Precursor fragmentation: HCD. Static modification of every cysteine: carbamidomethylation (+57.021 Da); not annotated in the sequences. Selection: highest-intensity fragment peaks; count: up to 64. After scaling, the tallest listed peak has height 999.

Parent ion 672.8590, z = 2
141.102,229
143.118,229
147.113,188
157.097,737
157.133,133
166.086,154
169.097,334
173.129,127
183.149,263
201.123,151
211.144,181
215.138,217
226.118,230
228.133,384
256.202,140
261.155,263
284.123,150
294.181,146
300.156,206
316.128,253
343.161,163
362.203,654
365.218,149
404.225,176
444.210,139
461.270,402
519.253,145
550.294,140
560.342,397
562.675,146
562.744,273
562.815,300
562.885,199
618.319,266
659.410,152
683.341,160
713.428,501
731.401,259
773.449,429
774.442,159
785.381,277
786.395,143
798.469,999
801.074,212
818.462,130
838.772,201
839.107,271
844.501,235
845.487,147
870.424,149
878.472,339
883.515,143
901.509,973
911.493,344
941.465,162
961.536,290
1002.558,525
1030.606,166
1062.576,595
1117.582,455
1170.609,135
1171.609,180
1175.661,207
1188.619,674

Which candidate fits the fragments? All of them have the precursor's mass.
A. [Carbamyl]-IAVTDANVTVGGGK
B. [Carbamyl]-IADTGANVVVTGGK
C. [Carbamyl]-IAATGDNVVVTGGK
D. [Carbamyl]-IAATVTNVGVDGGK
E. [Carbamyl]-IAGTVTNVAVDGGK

(B)

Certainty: confident, 99%
Labelled peaks: {"y1": 147.113, "b1": 157.097, "internal VT-CO": 173.129, "internal VT": 201.123, "b2": 228.133, "y3": 261.155, "b3": 343.161, "y4": 362.203, "b4": 444.210, "y5": 461.270, "y12-H2O^2": 550.294, "y6": 560.342, "y7": 659.410, "y8": 773.449, "b8": 785.381, "y9": 844.501, "y10": 901.509, "y11": 1002.558, "y12": 1117.582, "y13-H2O": 1170.609, "y13-NH3": 1171.609, "y13": 1188.619}